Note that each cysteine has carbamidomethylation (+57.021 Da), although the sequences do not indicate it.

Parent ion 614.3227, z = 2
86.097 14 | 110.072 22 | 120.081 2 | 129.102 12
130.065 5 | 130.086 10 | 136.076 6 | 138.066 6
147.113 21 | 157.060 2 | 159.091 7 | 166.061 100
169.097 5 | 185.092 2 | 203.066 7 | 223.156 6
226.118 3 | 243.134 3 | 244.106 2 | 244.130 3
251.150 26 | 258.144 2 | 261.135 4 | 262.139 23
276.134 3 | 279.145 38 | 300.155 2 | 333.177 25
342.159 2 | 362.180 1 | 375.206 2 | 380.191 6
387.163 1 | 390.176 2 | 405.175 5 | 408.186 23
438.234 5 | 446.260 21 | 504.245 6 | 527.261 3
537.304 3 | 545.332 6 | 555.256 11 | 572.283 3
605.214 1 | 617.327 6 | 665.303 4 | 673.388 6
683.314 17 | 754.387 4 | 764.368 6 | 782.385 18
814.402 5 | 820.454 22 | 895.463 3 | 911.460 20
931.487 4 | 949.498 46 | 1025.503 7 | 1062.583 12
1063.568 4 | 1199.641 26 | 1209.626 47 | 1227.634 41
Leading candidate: [Formyl]-HIEFQVLADK
Match confidence: 0.85
Monoisotopic mass: 1226.6295 Da | Share of listed intensity explained: 77% | Bond coverage: 9 of 9 | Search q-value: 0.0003 | Measured neutral mass: 1226.631 Da
Peak labels: 166.061 [b1], 949.498 [y8], 1227.634 [parent], 279.145 [b2], 251.150 [a2], 333.177 [y3], 408.186 [b3], 262.139 [y2], 820.454 [y7], 110.072 [imm. H], 147.113 [y1], 446.260 [y4], 782.385 [b6], 683.314 [b5], 86.097 [imm. L/I], 1062.583 [y9], 129.102 [y1-H2O], 555.256 [b4], 130.086 [y1-NH3], 504.245 [internal EFQV], 673.388 [y6], 545.332 [y5], 138.066 [a1], 380.191 [a3], 764.368 [b6-H2O], 405.175 [internal EFQ], 261.135 [b2-H2O], 931.487 [y8-H2O], 754.387 [a6], 665.303 [b5-H2O], 527.261 [a4], 895.463 [b7], 244.130 [y2-H2O], 276.134 [internal FQ], 243.134 [internal IE], 342.159 [b5^2], 300.155 [internal LAD], 375.206 [internal FQV], 390.176 [b3-H2O], 120.081 [imm. F], 387.163 [internal EFQ-H2O]

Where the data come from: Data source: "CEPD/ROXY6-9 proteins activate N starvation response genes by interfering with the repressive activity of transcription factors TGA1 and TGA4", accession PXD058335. Organism(s): Arabidopsis thaliana. The sample: strain: Col-0; material: root; treatment: biotin 150 µM, 1 h; extract: streptavidin pull-down of biotinylated proteins. The peptides result from digestion with trypsin. Mass spectrometer: Q Exactive HF. The software merged each recognised isotope cluster into one peak at charge 1.